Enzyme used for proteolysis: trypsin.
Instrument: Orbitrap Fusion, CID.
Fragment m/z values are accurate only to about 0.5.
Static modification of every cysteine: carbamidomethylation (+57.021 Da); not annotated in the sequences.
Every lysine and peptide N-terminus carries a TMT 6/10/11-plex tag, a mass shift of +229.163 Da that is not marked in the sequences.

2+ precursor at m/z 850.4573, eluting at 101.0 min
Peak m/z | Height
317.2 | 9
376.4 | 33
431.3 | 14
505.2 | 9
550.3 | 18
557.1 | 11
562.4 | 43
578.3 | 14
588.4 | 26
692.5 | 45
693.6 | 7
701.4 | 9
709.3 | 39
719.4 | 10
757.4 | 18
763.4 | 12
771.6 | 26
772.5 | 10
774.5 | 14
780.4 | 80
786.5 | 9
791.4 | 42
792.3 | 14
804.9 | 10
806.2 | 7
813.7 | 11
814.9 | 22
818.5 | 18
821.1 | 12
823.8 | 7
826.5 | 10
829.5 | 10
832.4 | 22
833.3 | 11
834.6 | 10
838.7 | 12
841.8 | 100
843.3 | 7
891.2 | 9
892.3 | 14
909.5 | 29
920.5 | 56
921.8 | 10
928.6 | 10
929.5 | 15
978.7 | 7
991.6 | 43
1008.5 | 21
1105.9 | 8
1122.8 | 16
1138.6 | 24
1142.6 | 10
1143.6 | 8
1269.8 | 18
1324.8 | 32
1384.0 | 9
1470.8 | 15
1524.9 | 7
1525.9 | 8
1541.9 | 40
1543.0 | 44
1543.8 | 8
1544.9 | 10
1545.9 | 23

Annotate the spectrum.
- 841.8: precursor-H2O++
- 780.4: y5
- 920.5: b6
- 692.5: b4
- 562.4: y3
- 991.6: b7
- 791.4: b5
- 709.3: y4
- 376.4: y1
- 1324.8: b10
- 909.5: y6
- 1138.6: b8
- 1008.5: y7
- 550.3: a3
- 1269.8: y9
- 1122.8: y8
- 792.3: b5 M+1
- 578.3: b3
- 774.5: b5-NH3
- 431.3: b2
- 763.4: y5-NH3 or a5
- 1384.0: y10
- 505.2: y2 or y7++
- 317.2: b1
- 693.6: b4 M+1

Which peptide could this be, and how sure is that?
SNFNVEAFGEK [secure, 99%]

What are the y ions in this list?
y1, y3, y4, y5, y6, y7, y8, y9 and y10.

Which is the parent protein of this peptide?
ALA-interacting subunit 1 (PAPYR_4761, A0ABQ8UKA3), residues 244 to 254.

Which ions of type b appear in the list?
b1, b2, b3, b4, b5, b6, b7, b8 and b10.